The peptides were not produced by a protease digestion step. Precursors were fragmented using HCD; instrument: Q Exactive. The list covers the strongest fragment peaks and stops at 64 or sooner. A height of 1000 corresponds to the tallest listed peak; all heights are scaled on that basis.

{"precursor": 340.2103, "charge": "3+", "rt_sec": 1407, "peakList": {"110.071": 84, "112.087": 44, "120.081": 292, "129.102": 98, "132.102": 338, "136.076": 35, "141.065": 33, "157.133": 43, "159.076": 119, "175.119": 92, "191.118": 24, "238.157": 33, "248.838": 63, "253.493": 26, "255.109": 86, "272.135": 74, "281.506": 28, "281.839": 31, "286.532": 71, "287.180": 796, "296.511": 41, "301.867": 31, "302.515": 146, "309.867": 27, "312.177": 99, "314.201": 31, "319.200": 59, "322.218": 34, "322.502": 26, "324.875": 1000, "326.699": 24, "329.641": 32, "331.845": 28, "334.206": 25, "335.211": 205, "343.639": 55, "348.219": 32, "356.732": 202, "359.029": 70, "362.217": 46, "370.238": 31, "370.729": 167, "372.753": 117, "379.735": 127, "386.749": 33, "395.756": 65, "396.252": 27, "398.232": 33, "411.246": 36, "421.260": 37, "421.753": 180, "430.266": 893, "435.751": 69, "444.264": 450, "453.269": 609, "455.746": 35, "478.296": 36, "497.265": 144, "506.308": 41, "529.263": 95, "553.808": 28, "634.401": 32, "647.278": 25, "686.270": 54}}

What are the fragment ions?
112.087: imm. R-NH3, 120.081: imm. F, 132.102: y1, 255.109: b2-NH3, 272.135: b2, 301.867: y7³⁺, 326.699: b5-NH3²⁺, 334.206: prec-H2O³⁺, 335.211: b5²⁺, 362.217: b6-NH3²⁺, 370.729: b6²⁺, 435.751: b7-NH3²⁺, 444.264: b7²⁺, 506.308: y4, 634.401: y5

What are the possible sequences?
DRIKRAFL, confident